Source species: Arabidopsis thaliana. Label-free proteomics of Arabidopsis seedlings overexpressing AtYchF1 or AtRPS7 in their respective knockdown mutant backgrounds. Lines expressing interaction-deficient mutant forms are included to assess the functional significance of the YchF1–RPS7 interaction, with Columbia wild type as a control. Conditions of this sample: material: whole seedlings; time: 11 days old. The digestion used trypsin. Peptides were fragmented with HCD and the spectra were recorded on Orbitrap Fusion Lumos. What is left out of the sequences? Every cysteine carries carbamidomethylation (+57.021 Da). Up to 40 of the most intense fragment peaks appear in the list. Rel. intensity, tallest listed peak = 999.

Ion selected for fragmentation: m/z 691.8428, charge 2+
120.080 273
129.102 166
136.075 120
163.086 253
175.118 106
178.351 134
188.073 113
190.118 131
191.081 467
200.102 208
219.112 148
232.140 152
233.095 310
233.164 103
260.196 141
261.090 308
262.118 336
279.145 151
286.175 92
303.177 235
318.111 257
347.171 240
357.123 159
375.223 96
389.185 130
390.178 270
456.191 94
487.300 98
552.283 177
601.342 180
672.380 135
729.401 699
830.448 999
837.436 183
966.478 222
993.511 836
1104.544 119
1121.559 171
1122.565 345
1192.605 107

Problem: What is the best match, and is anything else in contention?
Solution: (carb)-FAQYTGANAIAGR
Reliability: 0.90

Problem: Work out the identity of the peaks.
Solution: 830.448 is y9, 993.511 is y10, 729.401 is y8, 191.081 is b1, 262.118 is b2, 120.080 is F immonium, 390.178 is b3, 163.086 is a1, 303.177 is y3, 200.102 is AQ internal, 601.342 is y6, 552.283 is y11-H2O^2, 1121.559 is y11, 232.140 is y2, 672.380 is y7, 136.075 is Y immonium, 1104.544 is y11-NH3, 1192.605 is y12, 175.118 is y1, 487.300 is y5

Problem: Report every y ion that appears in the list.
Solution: y1, y2, y3, y5, y6, y7, y8, y9, y10, y11 and y12.

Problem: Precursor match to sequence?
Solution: The calculated m/z equals 691.8442; accordingly, the error equals -2.0 ppm.

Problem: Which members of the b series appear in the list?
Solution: b1, b2 and b3.